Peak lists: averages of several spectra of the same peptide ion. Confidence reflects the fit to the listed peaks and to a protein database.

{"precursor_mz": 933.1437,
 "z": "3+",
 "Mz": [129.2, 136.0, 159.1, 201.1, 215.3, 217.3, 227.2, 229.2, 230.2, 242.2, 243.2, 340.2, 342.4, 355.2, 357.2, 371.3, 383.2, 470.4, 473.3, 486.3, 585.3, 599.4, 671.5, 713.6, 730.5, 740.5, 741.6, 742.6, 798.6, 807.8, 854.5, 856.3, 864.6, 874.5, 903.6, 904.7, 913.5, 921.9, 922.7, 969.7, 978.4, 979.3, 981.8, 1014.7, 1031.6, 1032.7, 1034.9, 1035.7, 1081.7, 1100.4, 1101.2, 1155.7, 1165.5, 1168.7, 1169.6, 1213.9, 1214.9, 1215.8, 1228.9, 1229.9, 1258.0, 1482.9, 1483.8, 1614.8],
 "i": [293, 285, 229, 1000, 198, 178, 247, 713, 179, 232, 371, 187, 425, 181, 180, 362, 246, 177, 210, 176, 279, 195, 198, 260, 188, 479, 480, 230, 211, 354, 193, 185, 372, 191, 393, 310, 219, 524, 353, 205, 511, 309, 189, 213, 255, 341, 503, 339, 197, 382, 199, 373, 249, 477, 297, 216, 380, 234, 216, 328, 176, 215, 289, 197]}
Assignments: 383.2 = y3 +HAR, 740.5 = y6 +PFL, 903.6 = y7 +Y, 1031.6 = y8 +Q, 1168.7 = y9 +H, 713.6 = y12^2 +TGV, 1482.9 = y13 +G, 807.8 = y14^2 +M, 921.9 = y16^2 +DI, 978.4 = y17^2 +I, 1034.9 = y18^2 +L, 1100.4 = y19^2 +M, 1228.9 = y21^2 +EQ, 229.2 = b2 +DL, 342.4 = b3 +L, 599.4 = b5 +EQ, 730.5 = b6 +M, 1014.7 = y8-17, 798.6 = y14-18^2, 201.1 = a2, 1169.6 = y9 M+1
Putative IDs:
#1 DLLEQMLIDIMGTGVHQYPFLHAR | secure
Modified residues: none | Bonds covered: 14 of 23 | Residues whose order the peaks leave open: D1-L2, E4-Q5, D9-I10, T13-V15, P19-L21, H22-R24

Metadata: The sample is from Zea mays. Fragmented by HCD. Fragments were measured at unit resolution, so match them within 0.5 m/z.